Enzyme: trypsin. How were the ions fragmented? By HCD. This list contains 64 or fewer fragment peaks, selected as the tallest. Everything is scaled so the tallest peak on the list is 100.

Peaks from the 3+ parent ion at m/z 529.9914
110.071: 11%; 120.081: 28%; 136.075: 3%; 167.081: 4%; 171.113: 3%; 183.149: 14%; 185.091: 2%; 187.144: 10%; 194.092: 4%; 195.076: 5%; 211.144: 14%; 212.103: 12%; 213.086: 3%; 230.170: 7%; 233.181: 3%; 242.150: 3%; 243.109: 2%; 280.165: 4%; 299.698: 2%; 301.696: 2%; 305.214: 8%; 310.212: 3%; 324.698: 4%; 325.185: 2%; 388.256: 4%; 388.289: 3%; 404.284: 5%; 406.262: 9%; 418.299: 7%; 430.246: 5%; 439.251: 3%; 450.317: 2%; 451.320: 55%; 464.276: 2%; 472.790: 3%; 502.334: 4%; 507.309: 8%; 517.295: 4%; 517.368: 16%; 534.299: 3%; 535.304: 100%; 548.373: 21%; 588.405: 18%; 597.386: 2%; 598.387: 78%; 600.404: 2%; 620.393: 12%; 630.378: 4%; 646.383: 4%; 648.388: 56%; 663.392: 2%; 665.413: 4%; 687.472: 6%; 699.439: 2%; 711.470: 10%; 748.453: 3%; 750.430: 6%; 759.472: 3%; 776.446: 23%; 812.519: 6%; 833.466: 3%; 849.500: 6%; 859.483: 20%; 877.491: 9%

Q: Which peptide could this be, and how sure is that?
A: (+304.21)-TEIQTLFK(+304.21)
Est. probability: 0.99
Could also be: none

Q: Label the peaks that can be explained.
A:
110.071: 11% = ?; 120.081: 28% = imm F; 136.075: 3% = ?; 167.081: 4% = ?; 171.113: 3% = ?; 183.149: 14% = ?; 185.091: 2% = ?; 187.144: 10% = ?; 194.092: 4% = ?; 195.076: 5% = ?; 211.144: 14% = ?; 212.103: 12% = ?; 213.086: 3% = ?; 230.170: 7% = ?; 233.181: 3% = ?; 242.150: 3% = internal IQ; 243.109: 2% = ?; 280.165: 4% = ?; 299.698: 2% = y2 2+; 301.696: 2% = ?; 305.214: 8% = tag ion; 310.212: 3% = ?; 324.698: 4% = ?; 325.185: 2% = ?; 388.256: 4% = ?; 388.289: 3% = ?; 404.284: 5% = ?; 406.262: 9% = b1; 418.299: 7% = ?; 430.246: 5% = ?; 439.251: 3% = ?; 450.317: 2% = ?; 451.320: 55% = y1; 464.276: 2% = ?; 472.790: 3% = ?; 502.334: 4% = ?; 507.309: 8% = a2; 517.295: 4% = b2-H2O; 517.368: 16% = ?; 534.299: 3% = ?; 535.304: 100% = b2; 548.373: 21% = ?; 588.405: 18% = ?; 597.386: 2% = ?; 598.387: 78% = y2; 600.404: 2% = ?; 620.393: 12% = a3; 630.378: 4% = b3-H2O; 646.383: 4% = ?; 648.388: 56% = b3; 663.392: 2% = ?; 665.413: 4% = ?; 687.472: 6% = ?; 699.439: 2% = ?; 711.470: 10% = y3; 748.453: 3% = a4; 750.430: 6% = ?; 759.472: 3% = ?; 776.446: 23% = b4; 812.519: 6% = y4; 833.466: 3% = ?; 849.500: 6% = a5; 859.483: 20% = b5-H2O; 877.491: 9% = b5

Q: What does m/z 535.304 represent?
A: m/z 535.304 = b2; the first 2 residues (TE), charge 1+.